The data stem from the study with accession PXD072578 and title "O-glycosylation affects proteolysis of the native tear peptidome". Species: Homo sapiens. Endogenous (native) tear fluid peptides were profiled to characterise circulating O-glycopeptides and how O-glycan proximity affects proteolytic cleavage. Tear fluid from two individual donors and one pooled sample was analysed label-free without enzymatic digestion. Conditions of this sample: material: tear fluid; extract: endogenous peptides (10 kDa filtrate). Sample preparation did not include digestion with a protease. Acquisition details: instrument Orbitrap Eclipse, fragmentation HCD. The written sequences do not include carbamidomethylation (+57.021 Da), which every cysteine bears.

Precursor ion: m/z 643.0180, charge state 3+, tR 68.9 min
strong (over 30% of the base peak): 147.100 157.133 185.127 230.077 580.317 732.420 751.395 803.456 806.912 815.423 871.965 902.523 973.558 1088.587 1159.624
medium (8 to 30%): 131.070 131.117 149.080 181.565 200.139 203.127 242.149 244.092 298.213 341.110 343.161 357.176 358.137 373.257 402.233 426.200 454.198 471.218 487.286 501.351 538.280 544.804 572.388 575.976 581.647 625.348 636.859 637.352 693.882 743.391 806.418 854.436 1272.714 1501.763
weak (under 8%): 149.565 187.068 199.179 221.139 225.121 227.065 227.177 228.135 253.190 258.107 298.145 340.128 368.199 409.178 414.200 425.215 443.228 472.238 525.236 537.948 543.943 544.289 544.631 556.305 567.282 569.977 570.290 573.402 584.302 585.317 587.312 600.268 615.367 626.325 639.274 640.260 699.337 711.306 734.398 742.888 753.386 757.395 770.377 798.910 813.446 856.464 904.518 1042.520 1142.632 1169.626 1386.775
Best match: ALLQDNIADAVACAKRVV
Est. probability: 99%
Molecular formula: C82H143N25O26S | Calculated mass: 1926.0357 Da | Precursor mass error: -1.8 ppm | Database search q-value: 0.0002 | Species: Homo sapiens | Precursor neutral mass: 1926.032 Da
Annotation: y3 = 373.257, y4 = 501.351, y5 = 572.388, y6 = 732.420, y7 = 803.456, y7²⁺ = 402.233, y8 = 902.523, y9 = 973.558, y9²⁺ = 487.286, y10 = 1088.587, y10²⁺ = 544.804, y11 = 1159.624, y11²⁺ = 580.317, y12 = 1272.714, y12²⁺ = 636.859, y13²⁺ = 693.882, y14²⁺ = 751.395, y15²⁺ = 815.423, y16²⁺ = 871.965, y16³⁺ = 581.647, b2 = 185.127, b3 = 298.213, y14-NH3²⁺ = 742.888, y15-H2O²⁺ = 806.418, y15-NH3²⁺ = 806.912, a2 = 157.133, precursor-NH3³⁺ = 637.352, internal-LL-CO = 199.179, internal-AK = 200.139, internal-LL = 227.177, internal-NI = 228.135, internal-DN = 230.077, internal-LQ = 242.149, internal-QD = 244.092, internal-ADA = 258.107, internal-DNI = 343.161, internal-LQD = 357.176, internal-QDN = 358.137, internal-DNIA = 414.200, internal-LQDN = 471.218, y14-NH3²⁺ iso1 = 743.391